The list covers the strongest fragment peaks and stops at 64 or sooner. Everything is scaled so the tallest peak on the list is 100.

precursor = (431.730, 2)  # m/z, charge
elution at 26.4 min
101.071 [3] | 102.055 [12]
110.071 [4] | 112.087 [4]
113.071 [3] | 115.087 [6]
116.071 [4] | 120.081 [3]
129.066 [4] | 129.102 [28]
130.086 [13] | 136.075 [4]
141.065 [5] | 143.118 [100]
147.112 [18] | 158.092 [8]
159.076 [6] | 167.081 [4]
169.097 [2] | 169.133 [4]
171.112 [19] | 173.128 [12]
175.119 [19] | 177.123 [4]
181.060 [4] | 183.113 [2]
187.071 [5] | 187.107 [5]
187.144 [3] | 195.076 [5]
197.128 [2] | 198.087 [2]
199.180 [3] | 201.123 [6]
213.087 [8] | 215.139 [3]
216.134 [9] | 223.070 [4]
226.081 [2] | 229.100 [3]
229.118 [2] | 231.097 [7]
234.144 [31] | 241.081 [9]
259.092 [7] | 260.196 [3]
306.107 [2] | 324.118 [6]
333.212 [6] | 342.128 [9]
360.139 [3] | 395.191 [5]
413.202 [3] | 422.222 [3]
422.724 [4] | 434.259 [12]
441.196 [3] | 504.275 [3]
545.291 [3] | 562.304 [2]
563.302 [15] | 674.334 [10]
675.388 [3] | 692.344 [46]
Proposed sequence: GLEETVSK
Estimated probability: 99%
Could also be: none
Modified residues: none; Molecular formula: C36H63N9O15; Calculated mass: 861.4444 Da; Explained intensity: 72%; Bonds covered: 6 of 7; Protein: Kinesin-like protein (Bma-unc-116, A0A0H5S9P3); Position in protein: 788-795; Species: Brugia malayi; Neutral mass: 861.445 Da; Residues the ladder does not order: G1-L2
Fragment annotation: y1 (147.112), y2 (234.144), y3 (333.212), y4 (434.259), y5 (563.302), y6 (692.344), b2 (171.112), y1-H2O (129.102), y1-NH3 (130.086), y2-H2O (216.134), y5-H2O (545.291), y6-H2O (674.334), a2 (143.118), p-H2O^2+ (422.724), int VS-H2O (169.097), int TV-CO (173.128), int TV-H2O (183.113), int VS (187.107), int TV (201.123), int ET-H2O (213.087), int ET (231.097), int EE-H2O (241.081), int EE (259.092), int EET-H2O (342.128), int EET (360.139), imm. E (102.055)

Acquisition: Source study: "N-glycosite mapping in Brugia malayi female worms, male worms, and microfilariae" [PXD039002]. The sample derives from Brugia malayi. Digestion enzyme: trypsin. Fragmentation was carried out by HCD, with Q Exactive as the instrument.